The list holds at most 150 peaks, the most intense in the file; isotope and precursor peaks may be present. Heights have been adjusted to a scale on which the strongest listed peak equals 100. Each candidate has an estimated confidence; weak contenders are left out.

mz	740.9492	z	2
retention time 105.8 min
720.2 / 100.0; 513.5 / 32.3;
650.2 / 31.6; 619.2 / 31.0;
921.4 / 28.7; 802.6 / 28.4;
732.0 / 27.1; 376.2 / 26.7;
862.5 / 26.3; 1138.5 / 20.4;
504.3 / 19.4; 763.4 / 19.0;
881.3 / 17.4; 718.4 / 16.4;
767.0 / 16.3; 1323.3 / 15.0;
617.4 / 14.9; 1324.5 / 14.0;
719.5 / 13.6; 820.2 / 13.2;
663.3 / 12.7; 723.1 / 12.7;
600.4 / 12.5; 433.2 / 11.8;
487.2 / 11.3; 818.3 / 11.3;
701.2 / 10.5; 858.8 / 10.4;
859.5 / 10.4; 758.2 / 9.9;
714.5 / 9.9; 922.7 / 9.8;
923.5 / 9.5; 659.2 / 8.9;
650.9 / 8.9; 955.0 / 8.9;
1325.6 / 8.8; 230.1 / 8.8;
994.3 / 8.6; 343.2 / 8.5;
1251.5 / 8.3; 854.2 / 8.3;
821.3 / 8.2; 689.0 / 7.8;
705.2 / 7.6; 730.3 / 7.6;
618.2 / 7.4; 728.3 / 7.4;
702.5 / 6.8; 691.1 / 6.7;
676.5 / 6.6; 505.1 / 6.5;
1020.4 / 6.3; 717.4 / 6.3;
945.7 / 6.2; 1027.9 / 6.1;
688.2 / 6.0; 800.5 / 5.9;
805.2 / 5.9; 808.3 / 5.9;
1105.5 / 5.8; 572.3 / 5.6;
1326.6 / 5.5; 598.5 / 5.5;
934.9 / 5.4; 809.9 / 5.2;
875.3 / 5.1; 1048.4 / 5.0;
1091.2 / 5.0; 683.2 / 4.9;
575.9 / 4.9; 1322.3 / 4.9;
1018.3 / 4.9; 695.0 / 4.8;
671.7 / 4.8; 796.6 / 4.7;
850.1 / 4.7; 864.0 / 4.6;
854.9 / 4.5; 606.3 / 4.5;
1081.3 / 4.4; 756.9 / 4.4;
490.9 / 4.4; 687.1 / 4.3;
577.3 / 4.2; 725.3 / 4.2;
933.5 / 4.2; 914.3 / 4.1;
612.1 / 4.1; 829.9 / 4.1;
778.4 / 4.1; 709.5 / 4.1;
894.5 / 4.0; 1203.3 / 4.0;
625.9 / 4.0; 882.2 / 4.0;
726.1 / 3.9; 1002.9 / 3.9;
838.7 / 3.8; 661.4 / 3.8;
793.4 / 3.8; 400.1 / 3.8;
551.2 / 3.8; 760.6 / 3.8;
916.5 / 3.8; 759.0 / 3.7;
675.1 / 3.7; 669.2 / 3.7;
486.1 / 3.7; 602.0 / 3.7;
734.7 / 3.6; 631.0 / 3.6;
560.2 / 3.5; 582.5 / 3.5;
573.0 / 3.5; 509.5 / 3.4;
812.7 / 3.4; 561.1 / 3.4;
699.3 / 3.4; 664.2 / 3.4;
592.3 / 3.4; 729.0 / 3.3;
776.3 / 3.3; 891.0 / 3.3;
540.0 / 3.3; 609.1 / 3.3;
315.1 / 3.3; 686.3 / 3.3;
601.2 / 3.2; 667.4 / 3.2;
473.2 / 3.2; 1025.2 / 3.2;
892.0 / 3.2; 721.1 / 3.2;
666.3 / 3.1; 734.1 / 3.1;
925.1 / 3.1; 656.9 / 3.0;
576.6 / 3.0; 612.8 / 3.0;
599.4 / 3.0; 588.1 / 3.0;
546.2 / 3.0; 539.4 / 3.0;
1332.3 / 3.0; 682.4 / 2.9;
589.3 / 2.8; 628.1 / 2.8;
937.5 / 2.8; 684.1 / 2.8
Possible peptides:
1. [TMT6plex]-LGSIYVWGK[TMT6plex] (confidence 0.99)
Chemical formula: C66[13C]8H115N13[15N]2O16; Monoisotopic mass: 1479.8855 Da; Bonds covered: 8 of 8; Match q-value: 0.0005; Residues the ladder does not order: none
Fragment ions: 315.1 (a1) | 343.2 (b1) | 376.2 (y1) | 400.1 (b2) | 433.2 (y2) | 487.2 (b3) | 600.4 (b4) | 619.2 (y3) | 718.4 (y4) | 732.0 (precursor-H2O^2) | 763.4 (b5) | 862.5 (b6) | 881.3 (y5) | 882.2 (y5 13C) | 994.3 (y6) | 1105.5 (b8) | 1138.5 (y8)

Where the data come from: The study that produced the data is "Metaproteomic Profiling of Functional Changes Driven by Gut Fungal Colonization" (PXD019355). The sample was prepared from Mus musculus. Experimental condition: material: jejunal tissue. The digesting enzyme was trypsin. Instrument used: Orbitrap Fusion Lumos. Fragmentation used: CID. Fragments were measured at unit resolution, so match them within 0.5 m/z.